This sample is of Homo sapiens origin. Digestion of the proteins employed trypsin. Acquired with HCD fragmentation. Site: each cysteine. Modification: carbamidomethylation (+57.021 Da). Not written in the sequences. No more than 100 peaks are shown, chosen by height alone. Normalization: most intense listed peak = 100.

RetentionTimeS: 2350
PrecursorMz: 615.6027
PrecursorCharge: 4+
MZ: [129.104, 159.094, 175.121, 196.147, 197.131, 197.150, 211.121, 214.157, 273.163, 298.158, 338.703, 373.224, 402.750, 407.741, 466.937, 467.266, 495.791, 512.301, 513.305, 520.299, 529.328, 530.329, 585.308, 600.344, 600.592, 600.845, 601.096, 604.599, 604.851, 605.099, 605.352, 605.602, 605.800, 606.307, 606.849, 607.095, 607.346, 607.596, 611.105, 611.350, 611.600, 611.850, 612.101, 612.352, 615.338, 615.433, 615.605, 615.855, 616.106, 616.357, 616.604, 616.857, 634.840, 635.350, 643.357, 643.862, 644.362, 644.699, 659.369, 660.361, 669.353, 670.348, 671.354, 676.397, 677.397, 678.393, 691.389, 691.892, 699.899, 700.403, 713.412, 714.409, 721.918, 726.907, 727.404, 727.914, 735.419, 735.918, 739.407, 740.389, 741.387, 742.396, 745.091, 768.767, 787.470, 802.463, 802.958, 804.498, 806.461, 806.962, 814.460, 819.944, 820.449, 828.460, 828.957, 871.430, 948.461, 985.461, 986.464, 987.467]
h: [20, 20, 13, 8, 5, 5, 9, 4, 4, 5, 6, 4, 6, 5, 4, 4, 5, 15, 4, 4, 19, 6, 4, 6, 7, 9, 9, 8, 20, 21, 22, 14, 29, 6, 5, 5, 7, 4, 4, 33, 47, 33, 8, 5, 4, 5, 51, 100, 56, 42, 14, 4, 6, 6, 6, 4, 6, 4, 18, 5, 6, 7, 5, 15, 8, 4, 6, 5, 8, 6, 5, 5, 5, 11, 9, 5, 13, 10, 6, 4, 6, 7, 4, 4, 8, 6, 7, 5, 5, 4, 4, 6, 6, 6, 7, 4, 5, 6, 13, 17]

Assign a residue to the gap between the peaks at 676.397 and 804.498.
The step is 128.101; lysine (K) has residue mass 128.095 and matches it.

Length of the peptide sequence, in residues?
Number of residues: 21.

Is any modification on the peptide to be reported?
No modification to report.

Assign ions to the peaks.
159.09 -> imm(W), 175.12 -> y1, 211.12 -> b2-NH3, 338.70 -> y5 2+, 402.75 -> y6 2+, 466.94 -> b13 3+, 495.79 -> y7 2+, 512.30 -> y4-NH3, 513.31 -> y4-NH3 M+1, 529.33 -> y4, 530.33 -> y4 M+1, 585.31 -> b11-NH3 2+, 611.11 -> parent-H2O 4+, 611.35 -> parent-NH3 4+, 611.60 -> parent-NH3 4+ M+1, 611.85 -> parent-NH3 4+ M+2, 612.10 -> parent-NH3 4+ M+3, 615.61 -> parent 4+, 615.86 -> parent 4+ M+1, 616.11 -> parent 4+ M+2, 616.36 -> parent 4+ M+3, 634.84 -> b12-NH3 2+, 643.36 -> b12 2+, 643.86 -> b12 2+ M+1, 644.36 -> b12 2+ M+2, 659.37 -> y5-NH3, 676.40 -> y5, 677.40 -> y5 M+1, 691.39 -> b13-NH3 2+, 691.89 -> b13-NH3 2+ M+1, 699.90 -> b13 2+, 700.40 -> b13 2+ M+1, 726.91 -> b14-NH3 2+, 727.40 -> b14-NH3 2+ M+1, 735.42 -> b14 2+, 735.92 -> b14 2+ M+1, 787.47 -> y6-NH3, 802.46 -> y14 2+, 802.96 -> y14 2+ M+1, 804.50 -> y6, 819.94 -> b15-NH3 2+, 820.45 -> b15-NH3 2+ M+1, 828.46 -> b15 2+, 828.96 -> b15 2+ M+1

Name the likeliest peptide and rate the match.
ARRQTSRGAMAVLAWKFPRTR
Probability: 99%
Not ruled out: none in contention

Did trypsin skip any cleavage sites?
5: after R2, R3, R7, K16 and R19.

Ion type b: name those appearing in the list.
b12, b13, b14 and b15.